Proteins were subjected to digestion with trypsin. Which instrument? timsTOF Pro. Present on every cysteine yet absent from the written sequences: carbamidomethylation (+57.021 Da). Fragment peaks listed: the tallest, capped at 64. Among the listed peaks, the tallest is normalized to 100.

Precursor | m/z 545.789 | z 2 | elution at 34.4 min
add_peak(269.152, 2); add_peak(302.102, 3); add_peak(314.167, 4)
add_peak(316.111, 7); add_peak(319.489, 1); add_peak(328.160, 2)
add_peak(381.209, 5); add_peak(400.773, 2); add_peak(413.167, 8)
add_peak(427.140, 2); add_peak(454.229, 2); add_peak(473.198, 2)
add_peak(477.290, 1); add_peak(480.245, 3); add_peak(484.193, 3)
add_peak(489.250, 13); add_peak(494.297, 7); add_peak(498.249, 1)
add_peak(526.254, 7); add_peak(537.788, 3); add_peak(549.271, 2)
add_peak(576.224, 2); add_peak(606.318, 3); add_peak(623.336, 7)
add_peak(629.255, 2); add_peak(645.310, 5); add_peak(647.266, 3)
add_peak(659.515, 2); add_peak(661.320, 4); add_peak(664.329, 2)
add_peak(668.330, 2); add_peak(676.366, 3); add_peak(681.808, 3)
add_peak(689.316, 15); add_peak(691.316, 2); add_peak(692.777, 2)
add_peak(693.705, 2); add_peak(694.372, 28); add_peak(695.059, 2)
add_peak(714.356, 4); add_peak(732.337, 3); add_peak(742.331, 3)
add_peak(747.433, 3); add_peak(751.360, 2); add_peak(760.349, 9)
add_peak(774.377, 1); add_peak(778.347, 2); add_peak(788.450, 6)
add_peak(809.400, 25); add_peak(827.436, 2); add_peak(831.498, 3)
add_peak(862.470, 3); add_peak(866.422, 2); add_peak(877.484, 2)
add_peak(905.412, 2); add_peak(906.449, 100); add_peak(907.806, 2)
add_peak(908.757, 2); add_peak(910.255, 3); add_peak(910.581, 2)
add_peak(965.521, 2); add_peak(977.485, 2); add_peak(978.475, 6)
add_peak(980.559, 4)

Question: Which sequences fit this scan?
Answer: LAPDAEIYAK
Chance of being right: 99%
Also possible: nothing close

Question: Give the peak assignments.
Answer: 381.21 is y3 | 494.30 is y4 | 623.34 is y5 | 694.37 is y6 | 809.40 is y7 | 906.45 is y8 | 977.49 is y9 | 489.25 is y9++ | 606.32 is y5-NH3 | 676.37 is y6-H2O | 480.25 is y9-H2O++ | 314.17 is internal AEI | 316.11 is internal DAE | 413.17 is internal PDAE

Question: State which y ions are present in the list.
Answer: y3, y4, y5, y6, y7, y8 and y9.

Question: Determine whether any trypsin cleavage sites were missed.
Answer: None.

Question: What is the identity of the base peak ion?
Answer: The signal at m/z 906.449 corresponds to y8, namely the last 8 residues (PDAEIYAK), charge 1+.